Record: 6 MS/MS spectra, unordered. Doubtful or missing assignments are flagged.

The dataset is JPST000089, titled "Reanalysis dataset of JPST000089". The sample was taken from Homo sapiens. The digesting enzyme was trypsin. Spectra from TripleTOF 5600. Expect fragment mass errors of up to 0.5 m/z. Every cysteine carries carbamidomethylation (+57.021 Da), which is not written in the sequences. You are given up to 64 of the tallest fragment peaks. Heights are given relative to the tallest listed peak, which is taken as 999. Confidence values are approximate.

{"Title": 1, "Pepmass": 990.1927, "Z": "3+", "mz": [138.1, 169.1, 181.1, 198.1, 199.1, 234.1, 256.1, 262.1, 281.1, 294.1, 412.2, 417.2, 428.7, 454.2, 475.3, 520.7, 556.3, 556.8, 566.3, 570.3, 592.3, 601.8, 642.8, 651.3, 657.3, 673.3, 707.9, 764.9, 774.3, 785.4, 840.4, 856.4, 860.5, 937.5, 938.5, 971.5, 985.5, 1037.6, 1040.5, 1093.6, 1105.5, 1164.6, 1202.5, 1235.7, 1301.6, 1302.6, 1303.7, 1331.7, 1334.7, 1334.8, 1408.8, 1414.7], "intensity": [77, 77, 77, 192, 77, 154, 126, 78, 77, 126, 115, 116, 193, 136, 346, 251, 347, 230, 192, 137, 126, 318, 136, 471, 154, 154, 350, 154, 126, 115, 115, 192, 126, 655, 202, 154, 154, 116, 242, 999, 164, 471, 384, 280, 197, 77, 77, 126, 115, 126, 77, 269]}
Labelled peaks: none made
First choice: no peptide assigned
Precursor neutral mass: 2967.556 Da

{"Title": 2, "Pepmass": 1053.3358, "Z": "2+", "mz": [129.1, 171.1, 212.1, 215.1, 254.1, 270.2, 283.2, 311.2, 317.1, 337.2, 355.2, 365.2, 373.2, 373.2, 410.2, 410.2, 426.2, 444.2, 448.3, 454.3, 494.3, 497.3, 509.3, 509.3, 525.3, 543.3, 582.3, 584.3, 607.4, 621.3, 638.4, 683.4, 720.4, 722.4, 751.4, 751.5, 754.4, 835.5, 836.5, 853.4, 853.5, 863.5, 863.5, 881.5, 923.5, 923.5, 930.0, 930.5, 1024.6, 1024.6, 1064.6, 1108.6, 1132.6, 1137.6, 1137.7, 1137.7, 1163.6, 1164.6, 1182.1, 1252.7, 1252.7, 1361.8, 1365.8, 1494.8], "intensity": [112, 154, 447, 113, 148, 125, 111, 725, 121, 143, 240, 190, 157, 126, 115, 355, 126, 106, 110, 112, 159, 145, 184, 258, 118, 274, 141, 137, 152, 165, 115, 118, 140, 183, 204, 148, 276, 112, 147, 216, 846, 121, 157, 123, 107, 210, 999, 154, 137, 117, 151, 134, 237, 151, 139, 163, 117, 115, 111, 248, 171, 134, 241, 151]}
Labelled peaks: none made
First choice: none found
Precursor neutral mass: 2104.657 Da

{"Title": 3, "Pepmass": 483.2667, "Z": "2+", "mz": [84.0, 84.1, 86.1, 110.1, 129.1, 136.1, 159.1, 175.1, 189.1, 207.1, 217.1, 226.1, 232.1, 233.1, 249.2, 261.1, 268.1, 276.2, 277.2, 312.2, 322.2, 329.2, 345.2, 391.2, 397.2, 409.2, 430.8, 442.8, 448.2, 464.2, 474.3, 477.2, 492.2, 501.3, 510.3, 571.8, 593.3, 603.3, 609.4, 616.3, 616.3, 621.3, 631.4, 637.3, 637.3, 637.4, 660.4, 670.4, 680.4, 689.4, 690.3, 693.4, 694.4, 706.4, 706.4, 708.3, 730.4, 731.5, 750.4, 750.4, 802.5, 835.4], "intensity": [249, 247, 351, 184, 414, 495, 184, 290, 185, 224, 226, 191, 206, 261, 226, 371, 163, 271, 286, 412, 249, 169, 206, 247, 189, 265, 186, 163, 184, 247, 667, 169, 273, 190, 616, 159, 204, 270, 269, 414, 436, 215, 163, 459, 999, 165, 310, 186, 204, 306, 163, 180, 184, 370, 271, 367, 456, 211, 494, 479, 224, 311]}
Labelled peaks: 175.1 y1 | 322.2 y2 | 637.3 y5 | 708.3 y6 | 329.2 b3 | 312.2 b3-NH3 | 474.3 prec-H2O++ | 86.1 Imm-L/I
First choice: KEALMAFR (confidence 0.75); alternatively anything else (confidence 0.25)
Precursor neutral mass: 964.519 Da

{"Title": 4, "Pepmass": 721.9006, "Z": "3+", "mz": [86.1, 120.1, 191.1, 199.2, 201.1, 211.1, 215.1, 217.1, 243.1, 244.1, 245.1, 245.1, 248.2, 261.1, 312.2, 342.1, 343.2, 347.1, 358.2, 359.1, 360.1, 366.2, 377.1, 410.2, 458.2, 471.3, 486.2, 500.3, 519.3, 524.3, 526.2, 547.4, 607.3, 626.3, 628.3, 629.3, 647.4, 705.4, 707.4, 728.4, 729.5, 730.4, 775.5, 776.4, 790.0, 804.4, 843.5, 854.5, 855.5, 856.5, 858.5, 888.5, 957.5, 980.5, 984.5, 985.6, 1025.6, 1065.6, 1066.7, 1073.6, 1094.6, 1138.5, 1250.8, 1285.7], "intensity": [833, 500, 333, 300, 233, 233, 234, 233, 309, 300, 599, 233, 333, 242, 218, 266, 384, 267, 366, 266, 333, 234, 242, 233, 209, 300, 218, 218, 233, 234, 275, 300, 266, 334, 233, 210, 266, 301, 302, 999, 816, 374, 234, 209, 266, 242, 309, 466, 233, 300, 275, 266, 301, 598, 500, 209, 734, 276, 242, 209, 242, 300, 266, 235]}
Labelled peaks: none made
First choice: not identified
Precursor neutral mass: 2162.680 Da

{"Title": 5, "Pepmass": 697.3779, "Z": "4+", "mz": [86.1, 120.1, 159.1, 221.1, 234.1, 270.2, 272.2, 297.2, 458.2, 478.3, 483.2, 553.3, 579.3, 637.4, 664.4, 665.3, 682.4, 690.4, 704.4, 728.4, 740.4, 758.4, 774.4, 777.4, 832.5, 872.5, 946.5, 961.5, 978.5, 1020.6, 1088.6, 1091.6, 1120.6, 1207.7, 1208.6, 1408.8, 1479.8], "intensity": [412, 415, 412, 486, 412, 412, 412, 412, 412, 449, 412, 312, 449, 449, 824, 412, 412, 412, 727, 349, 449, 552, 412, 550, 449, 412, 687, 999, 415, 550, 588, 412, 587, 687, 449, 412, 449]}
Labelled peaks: none made
First choice: not identified
Precursor neutral mass: 2785.482 Da

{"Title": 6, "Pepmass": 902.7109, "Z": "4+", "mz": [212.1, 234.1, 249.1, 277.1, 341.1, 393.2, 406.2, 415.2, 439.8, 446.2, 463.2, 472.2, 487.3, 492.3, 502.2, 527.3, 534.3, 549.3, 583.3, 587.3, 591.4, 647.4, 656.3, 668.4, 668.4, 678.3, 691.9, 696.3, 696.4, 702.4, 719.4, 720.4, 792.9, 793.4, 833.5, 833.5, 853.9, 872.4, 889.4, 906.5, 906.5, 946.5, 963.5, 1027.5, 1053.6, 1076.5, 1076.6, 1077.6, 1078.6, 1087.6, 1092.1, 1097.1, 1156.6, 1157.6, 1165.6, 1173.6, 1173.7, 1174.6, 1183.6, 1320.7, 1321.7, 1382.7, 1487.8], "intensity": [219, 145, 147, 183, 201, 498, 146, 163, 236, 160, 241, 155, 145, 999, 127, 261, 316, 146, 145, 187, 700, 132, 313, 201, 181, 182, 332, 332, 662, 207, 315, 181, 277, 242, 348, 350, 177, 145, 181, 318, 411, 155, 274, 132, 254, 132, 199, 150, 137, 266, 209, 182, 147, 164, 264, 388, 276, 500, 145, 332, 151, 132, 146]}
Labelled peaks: none made
First choice: no peptide assigned
Precursor neutral mass: 3606.814 Da